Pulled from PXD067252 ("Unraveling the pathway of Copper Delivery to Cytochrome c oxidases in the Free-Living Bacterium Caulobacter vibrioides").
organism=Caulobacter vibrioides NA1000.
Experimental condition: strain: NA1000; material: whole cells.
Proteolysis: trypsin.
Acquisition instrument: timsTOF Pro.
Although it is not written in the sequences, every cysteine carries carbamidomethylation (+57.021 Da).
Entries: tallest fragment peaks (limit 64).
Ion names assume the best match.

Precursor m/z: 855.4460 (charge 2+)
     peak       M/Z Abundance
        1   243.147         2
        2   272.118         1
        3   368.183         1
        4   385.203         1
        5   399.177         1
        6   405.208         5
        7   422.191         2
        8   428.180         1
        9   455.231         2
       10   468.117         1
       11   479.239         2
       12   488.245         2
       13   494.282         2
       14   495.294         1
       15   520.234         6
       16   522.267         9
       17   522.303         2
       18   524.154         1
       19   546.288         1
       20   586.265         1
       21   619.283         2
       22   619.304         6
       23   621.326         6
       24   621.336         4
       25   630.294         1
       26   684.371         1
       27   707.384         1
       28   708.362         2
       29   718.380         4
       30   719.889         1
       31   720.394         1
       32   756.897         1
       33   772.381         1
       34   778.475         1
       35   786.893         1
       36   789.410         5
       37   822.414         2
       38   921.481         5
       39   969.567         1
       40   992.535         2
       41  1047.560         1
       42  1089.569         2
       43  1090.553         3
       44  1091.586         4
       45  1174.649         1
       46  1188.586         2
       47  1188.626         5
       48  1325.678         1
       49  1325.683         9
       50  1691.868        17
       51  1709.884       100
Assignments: 405.208 [y4]; 520.234 [y5 +D]; 619.304 [y6 +V]; 718.380 [y7 +V]; 789.410 [y8 +A]; 1089.569 [y11 +SNV]; 1188.626 [y12 +V]; 1325.683 [y13 +H]; 719.889 [y14^2 +L]; 385.203 [b4]; 522.267 [b5 +H]; 621.336 [b6 +V]; 708.362 [b7 +S]; 822.414 [b8 +N]; 921.481 [b9 +V]; 992.535 [b10 +A]; 1091.586 [b11 +V]; 546.288 [b11^2]; 772.381 [y8-17]; 488.245 [b10-17^2]; 1709.884 [parent]; 720.394 [y14^2+i]
Candidate peptides:
  EAALHVSNVAVVDSNGK: 0.99
Modified residues: none
Error: +1.8 ppm
Protein: Large ribosomal subunit protein uL24 (rplX, B8H4E5)
Species: Caulobacter vibrioides
Neutral mass: 1708.877 Da
Order taken from the database: E1-A3, S14-K17